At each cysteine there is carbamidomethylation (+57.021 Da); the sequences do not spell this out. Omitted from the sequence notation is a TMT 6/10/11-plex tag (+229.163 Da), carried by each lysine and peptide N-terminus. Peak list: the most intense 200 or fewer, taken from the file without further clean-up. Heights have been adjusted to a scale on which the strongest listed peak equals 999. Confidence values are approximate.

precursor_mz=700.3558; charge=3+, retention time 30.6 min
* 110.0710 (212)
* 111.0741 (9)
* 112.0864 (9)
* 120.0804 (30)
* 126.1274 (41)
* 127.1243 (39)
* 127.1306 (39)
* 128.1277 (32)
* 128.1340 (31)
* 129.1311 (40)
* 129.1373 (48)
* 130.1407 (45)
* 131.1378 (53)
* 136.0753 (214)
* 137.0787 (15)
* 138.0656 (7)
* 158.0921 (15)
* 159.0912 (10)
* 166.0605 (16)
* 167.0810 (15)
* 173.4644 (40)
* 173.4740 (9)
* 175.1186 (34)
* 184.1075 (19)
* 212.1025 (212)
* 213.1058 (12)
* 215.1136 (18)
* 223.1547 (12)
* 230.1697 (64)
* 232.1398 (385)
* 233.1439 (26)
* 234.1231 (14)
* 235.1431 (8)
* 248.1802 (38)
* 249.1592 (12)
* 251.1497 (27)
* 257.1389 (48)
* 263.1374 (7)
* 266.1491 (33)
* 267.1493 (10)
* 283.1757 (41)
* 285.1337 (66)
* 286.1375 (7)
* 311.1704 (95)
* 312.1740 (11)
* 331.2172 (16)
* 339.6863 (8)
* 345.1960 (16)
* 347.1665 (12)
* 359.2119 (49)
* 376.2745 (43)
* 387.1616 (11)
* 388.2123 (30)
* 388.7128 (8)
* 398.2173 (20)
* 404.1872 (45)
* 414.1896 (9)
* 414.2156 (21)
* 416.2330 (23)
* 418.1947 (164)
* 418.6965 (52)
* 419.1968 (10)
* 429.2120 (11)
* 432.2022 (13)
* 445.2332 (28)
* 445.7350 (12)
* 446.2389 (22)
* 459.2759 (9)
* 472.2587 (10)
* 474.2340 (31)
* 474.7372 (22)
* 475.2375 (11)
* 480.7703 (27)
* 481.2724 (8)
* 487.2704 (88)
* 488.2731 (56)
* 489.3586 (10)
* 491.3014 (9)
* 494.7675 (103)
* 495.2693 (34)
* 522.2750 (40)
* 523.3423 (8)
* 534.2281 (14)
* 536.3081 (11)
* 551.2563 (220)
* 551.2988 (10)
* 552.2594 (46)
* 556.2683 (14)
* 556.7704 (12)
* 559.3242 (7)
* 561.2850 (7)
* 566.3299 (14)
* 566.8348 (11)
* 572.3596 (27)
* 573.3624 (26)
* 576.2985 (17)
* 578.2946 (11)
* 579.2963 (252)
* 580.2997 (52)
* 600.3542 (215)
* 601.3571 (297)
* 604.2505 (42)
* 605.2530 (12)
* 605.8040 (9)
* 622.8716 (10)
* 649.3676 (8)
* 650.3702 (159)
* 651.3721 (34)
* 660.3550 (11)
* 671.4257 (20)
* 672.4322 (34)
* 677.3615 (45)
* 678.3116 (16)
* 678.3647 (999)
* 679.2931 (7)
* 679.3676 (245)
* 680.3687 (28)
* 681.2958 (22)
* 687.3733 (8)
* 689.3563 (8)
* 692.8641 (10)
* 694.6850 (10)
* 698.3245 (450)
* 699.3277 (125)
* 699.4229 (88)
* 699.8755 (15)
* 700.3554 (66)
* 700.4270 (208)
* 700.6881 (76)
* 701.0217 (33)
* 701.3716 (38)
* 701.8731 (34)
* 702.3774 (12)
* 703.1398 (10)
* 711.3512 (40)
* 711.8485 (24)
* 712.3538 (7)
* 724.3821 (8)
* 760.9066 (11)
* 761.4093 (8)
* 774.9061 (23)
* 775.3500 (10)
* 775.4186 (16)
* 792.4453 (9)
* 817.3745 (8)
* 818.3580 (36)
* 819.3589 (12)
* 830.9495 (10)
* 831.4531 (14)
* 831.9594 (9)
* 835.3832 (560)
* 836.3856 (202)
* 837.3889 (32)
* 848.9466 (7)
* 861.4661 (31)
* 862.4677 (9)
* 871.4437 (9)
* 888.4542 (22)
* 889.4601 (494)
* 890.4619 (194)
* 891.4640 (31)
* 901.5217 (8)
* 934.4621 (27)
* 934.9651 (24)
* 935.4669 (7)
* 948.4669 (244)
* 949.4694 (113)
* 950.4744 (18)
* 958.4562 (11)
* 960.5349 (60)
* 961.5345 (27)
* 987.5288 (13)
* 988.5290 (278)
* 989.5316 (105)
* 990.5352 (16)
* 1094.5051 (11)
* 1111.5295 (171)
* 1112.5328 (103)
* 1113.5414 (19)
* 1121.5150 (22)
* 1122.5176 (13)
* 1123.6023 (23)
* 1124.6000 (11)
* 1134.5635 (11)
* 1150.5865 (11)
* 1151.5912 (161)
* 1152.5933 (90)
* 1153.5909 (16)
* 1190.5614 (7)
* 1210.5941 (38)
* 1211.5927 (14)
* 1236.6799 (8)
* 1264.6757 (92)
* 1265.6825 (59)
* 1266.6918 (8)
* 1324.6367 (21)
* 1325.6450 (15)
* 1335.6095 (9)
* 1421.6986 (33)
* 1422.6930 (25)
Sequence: EYGVPNVYIHFFGDGR (confident, 99%)
Elemental formula: C96[13C]4H140N23[15N]O26; Theoretical neutral mass: 2098.0475 Da; Mass error: -0.9 ppm; Matched intensity: 80%; Organism: Chaetomium thermophilum
Identified fragments:
m/z 678.3647: b4
m/z 835.3832: y7
m/z 889.4601: b6
m/z 698.3245: y6
m/z 232.1398: y2
m/z 988.5290: b7
m/z 579.2963: b3
m/z 679.3676: b4 isotope
m/z 948.4669: y8
m/z 551.2563: y5
m/z 136.0753: imm Y
m/z 212.1025: int(PN)
m/z 110.0710: imm H
m/z 836.3856: y7 isotope
m/z 890.4619: b6 isotope
m/z 1111.5295: y9
m/z 418.1947: y7++
m/z 1151.5912: b8
m/z 650.3702: a4
m/z 699.3277: y6 isotope
m/z 949.4694: y8 isotope
m/z 989.5316: b7 isotope
m/z 1112.5328: y9 isotope
m/z 311.1704: int(VPN)
m/z 1264.6757: b9
m/z 1152.5933: b8 isotope
m/z 700.6881: p+++ isotope
m/z 700.3554: p+++
m/z 285.1337: int(HF)
m/z 230.1697: intact tag
m/z 960.5349: a7
m/z 1265.6825: b9 isotope
m/z 131.1378: reporter ion
m/z 580.2997: b3 isotope
m/z 418.6965: y7++ isotope
m/z 359.2119: b1
m/z 257.1389: int(HF-CO)
m/z 129.1373: reporter ion
m/z 552.2594: y5 isotope
m/z 130.1407: reporter ion
m/z 404.1872: y4
m/z 126.1274: reporter ion
m/z 711.3512: y12++
m/z 129.1311: reporter ion
m/z 522.2750: b2
m/z 127.1306: reporter ion
m/z 127.1243: reporter ion
m/z 1210.5941: y10
m/z 818.3580: y7-NH3
m/z 651.3721: a4 isotope
m/z 175.1186: y1
m/z 1421.6986: y12
m/z 701.0217: p+++ 2nd isotope
m/z 837.3889: y7 2nd isotope
m/z 128.1277: reporter ion
m/z 128.1340: reporter ion
m/z 891.4640: b6 2nd isotope
m/z 861.4661: a6
m/z 474.2340: int(PNVY)
m/z 120.0804: imm F
m/z 680.3687: b4 2nd isotope
m/z 961.5345: a7 isotope
m/z 251.1497: int(IH)
m/z 934.4621: b14++
m/z 233.1439: y2 isotope
m/z 1422.6930: y12 isotope
m/z 711.8485: y12++ isotope
m/z 934.9651: b14++ isotope
m/z 1123.6023: a8
m/z 774.9061: b11++
m/z 681.2958: y6-NH3
m/z 1324.6367: y11
m/z 414.2156: int(YIH)
m/z 398.2173: int(IHF)
m/z 184.1075: int(PN-CO)
m/z 1113.5414: y9 2nd isotope
m/z 215.1136: y2-NH3
m/z 950.4744: y8 2nd isotope
m/z 331.2172: a1
m/z 775.4186: b5
m/z 1153.5909: b8 2nd isotope
m/z 990.5352: b7 2nd isotope
m/z 137.0787: imm Y isotope
m/z 158.0921: y1-NH3
m/z 1325.6450: y11 isotope
m/z 534.2281: y5-NH3
m/z 556.2683: y9++
m/z 1211.5927: y10 isotope
m/z 432.2022: int(HFF)
m/z 223.1547: int(IH-CO)
m/z 213.1058: int(PN) isotope
m/z 819.3589: y7-NH3 isotope
m/z 556.7704: y9++ isotope
m/z 347.1665: y3
m/z 475.2375: int(PNVY) isotope
m/z 1094.5051: y9-NH3
m/z 312.1740: int(VPN) isotope
m/z 1134.5635: b8-NH3
m/z 387.1616: y4-NH3
m/z 660.3550: b4-H2O
m/z 1124.6000: a8 isotope
m/z 694.6850: p-NH3+++
m/z 419.1968: y7++ 2nd isotope
m/z 551.2988: a3
m/z 692.8641: b10-NH3++
m/z 605.8040: y10++
m/z 871.4437: b6-H2O
m/z 862.4677: a6 isotope
m/z 111.0741: imm H isotope
m/z 112.0864: imm R-NH3
m/z 1266.6918: b9 2nd isotope
m/z 1236.6799: a9
m/z 817.3745: y7-H2O
m/z 235.1431: int(VY-CO)
m/z 712.3538: y12++ 2nd isotope
m/z 263.1374: int(VY)
m/z 286.1375: int(HF) isotope
m/z 935.4669: b14++ 2nd isotope
m/z 561.2850: b3-H2O

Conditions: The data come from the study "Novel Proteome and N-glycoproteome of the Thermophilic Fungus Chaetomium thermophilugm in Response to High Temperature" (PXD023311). This one is from Thermochaetoides thermophila. Conditions of this sample: strain: CGMCC 3.17990; material: mycelium; medium: CCM medium; time: 3 days growth; temperature: 30, 50 and 55 °C mixed in one TMT set; fraction: 13. The protease here was trypsin. Which instrument and fragmentation? Q Exactive Plus and HCD.